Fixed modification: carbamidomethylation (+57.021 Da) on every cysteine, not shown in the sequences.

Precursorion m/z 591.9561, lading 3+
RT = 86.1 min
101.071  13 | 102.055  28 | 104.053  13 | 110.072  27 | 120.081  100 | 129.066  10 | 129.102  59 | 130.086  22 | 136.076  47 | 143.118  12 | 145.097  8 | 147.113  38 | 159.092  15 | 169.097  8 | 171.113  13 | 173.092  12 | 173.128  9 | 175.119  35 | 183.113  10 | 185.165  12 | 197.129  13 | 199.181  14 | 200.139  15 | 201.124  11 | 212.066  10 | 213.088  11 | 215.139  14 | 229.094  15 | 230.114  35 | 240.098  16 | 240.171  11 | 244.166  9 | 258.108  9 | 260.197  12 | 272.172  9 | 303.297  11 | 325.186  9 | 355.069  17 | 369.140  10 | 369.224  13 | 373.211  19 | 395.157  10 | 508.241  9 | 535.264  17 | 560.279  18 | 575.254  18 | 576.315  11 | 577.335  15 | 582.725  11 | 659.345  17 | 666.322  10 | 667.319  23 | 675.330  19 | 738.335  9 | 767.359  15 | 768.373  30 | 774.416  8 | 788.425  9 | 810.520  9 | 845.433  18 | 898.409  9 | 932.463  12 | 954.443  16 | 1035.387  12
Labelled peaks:
147.113 y1 +K
373.211 y3 +PE
675.330 y6 +STN
788.425 y7 +L
845.433 y8 +G
932.463 y9 +S
258.108 b2 +EQ
129.102 y1-H2O
130.086 y1-NH3
240.098 b2-H2O
369.140 b3-H2O
102.055 a1
230.114 a2
101.071 imm. Q
Match: EQEVENLSGLSTNPEK (90%)
Modifications: none
Formula: C73H120N20O31
Theoretical neutral mass: 1772.8428 Da
Precursor mass error: +2.0 ppm
Bonds covered: 7 of 15
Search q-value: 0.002
Organism: Homo sapiens
Specificity: one end was not made by the enzyme

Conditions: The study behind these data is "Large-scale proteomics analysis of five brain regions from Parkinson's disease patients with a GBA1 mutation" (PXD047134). Species: Homo sapiens. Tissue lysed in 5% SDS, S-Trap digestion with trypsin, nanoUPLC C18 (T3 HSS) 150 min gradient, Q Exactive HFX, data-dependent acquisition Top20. Sample details: material: brain tissue; clinical group: idiopathic Parkinson's disease. Proteins were subjected to digestion with trypsin. Peptides were fragmented with HCD.